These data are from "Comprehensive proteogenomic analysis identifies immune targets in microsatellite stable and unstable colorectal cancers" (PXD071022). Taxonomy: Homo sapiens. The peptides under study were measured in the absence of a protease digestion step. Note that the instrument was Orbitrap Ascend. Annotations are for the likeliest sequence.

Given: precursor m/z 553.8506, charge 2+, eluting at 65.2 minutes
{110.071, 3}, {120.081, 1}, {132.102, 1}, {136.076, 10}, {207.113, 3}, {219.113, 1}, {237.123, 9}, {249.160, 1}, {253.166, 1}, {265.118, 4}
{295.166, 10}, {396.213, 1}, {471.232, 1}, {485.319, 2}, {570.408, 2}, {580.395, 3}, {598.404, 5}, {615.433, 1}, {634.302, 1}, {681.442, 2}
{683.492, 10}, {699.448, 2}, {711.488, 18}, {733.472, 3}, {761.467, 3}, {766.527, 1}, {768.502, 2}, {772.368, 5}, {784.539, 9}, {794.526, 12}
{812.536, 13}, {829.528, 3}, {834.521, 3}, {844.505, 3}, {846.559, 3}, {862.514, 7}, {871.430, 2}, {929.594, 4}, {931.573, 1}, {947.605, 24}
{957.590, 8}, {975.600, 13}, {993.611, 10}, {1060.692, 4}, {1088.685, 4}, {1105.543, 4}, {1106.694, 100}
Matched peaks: 1106.694: precursor | 947.605: a8 | 711.488: b6 | 975.600: b8 | 812.536: b7 | 794.526: b7-H2O | 295.166: y2 | 136.076: imm Y | 993.611: y8 | 683.492: a6 | 784.539: a7 | 957.590: b8-H2O | 598.404: b5 | 580.395: b5-H2O | 570.408: a5 | 485.319: b4 | 396.213: y3 | 253.166: b2-NH3 | 132.102: y1
Interpretation: IRSKIITYI (near certain)
Modified residues: none
Mass error: +0.6 ppm
Intensity explained: 75%
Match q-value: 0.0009
Protein match: Lysine--tRNA ligase (KARS1, Q15046)
Neutral mass: 1105.687 Da
Order not shown by the fragments: R2-K4